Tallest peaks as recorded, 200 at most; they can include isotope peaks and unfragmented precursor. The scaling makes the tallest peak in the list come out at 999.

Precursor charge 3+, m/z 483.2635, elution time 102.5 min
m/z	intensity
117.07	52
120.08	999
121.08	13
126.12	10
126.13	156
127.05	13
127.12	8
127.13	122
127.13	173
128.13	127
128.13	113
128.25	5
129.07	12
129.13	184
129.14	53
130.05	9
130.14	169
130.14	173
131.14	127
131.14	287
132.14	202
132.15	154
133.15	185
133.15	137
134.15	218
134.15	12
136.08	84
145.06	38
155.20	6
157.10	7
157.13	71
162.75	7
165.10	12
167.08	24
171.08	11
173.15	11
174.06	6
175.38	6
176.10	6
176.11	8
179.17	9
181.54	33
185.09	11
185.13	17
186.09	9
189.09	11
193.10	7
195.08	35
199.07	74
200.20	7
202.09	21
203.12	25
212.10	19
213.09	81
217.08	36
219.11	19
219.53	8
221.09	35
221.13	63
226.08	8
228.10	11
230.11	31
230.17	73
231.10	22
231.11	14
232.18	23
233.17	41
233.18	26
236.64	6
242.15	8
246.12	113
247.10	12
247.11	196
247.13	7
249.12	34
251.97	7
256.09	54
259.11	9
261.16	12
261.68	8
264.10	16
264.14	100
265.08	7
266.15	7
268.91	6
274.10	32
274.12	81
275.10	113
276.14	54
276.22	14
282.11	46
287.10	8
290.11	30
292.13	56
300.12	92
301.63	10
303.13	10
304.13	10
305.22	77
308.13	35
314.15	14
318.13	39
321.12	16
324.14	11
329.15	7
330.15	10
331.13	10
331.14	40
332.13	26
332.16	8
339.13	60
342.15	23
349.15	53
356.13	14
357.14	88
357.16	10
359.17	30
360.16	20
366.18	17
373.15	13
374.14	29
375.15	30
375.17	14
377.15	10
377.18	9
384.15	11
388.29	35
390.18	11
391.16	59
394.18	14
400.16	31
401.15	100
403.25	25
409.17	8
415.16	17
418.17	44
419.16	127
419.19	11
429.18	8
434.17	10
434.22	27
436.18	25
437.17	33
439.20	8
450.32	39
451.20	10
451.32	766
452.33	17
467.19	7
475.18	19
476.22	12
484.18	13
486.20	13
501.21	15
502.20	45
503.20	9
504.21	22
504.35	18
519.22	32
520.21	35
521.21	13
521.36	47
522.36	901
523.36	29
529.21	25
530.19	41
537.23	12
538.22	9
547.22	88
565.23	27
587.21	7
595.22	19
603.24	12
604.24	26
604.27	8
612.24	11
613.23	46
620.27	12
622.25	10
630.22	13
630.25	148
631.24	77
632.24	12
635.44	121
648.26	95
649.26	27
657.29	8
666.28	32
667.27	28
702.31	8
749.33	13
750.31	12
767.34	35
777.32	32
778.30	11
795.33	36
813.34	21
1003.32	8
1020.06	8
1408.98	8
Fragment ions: 451.32 [y1], 522.36 [y2], 261.68 [y2^2+], 635.44 [y3], 292.13 [b2], 349.15 [b3], 436.18 [b4], 565.23 [b5], 666.28 [b6], 813.34 [b7], 504.35 [y2-H2O], 274.12 [b2-H2O], 275.10 [b2-NH3], 331.14 [b3-H2O], 332.13 [b3-NH3], 418.17 [b4-H2O], 419.16 [b4-NH3], 547.22 [b5-H2O], 648.26 [b6-H2O], 795.33 [b7-H2O], 264.14 [a2], 537.23 [a5], 117.07 [int(GS-CO)], 127.05 [int(GS-H2O)], 145.06 [int(GS)], 157.13 [int(LA-CO)], 185.13 [int(LA)], 189.09 [int(SE-CO)], 193.10 [int(YG-CO)], 199.07 [int(SE-H2O)], 213.09 [int(ET-H2O)], 217.08 [int(SE)], 221.09 [int(YG)], 221.13 [int(TF-CO)], 231.10 [int(ET)], 231.11 [int(TF-H2O)], 233.17 [int(FL-CO)], 249.12 [int(TF)], 256.09 [int(GSE-H2O)], 261.16 [int(FL)], 274.10 [int(GSE)], 290.11 [int(YGS-H2O)], 300.12 [int(SET-H2O)], 308.13 [int(YGS)], 318.13 [int(SET)], 375.15 [int(GSET)], 437.17 [int(YGSE)], 120.08 [immonium F], 136.08 [immonium Y], 305.22 [whole tag], 126.12 [tag reporter], 126.13 [tag reporter], 127.12 [tag reporter], 127.13 [tag reporter], 127.13 [tag reporter], 128.13 [tag reporter], 128.13 [tag reporter], 129.13 [tag reporter], 129.14 [tag reporter], 130.14 [tag reporter], 130.14 [tag reporter], 131.14 [tag reporter], 131.14 [tag reporter], 132.14 [tag reporter], 132.15 [tag reporter], 133.15 [tag reporter], 133.15 [tag reporter], 134.15 [tag reporter], 134.15 [tag reporter], 121.08 [immonium F iso1], 452.33 [y1 iso1], 523.36 [y2 iso1], 667.27 [b6 iso1]
Assignment: QYGSETFLAK[+304.2071] - 0.99
Calculated monoisotopic mass: 1446.7679 Da
Precursor error: +0.5 ppm
Backbone bonds with an ion: 8 of 9
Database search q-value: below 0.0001
Observed mass: 1446.769 Da
Order taken from the database: Q1-Y2

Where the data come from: Biological source: Mus musculus. Sample conditions: strain: Ts65Dn x B6C3F1 offspring; material: cerebral cortex synaptic fraction; extract: Triton-insoluble synaptic fraction. Cleaved with trypsin. Measurements were performed with Orbitrap Fusion as the instrument.